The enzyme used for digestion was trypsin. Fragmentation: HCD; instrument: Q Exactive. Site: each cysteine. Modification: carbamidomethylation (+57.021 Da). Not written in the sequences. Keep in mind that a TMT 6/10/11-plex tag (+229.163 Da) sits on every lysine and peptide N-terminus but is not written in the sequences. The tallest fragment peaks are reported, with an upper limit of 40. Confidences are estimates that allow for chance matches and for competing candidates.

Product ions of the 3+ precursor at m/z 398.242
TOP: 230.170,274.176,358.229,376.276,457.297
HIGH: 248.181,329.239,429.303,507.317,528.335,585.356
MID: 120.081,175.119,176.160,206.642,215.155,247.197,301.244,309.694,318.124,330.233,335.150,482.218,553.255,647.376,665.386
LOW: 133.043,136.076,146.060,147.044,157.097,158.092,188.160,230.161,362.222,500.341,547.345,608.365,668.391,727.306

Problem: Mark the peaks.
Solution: y1 +K = 376.276 | y2 +M = 507.317 | y3 +T = 608.365 | y4 +G = 665.386 | b1 +Q = 358.229 | b2 +V = 457.297 | b3 +A = 528.335 | b4 +G = 585.356 | y4-H2O = 647.376 | b5-H2O = 668.391 | a1 = 330.233 | a2 = 429.303 | a3 = 500.341 | whole tag = 230.170

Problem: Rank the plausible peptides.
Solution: QVAGTMK
P(correct): 0.99
Alternative assignments: n/a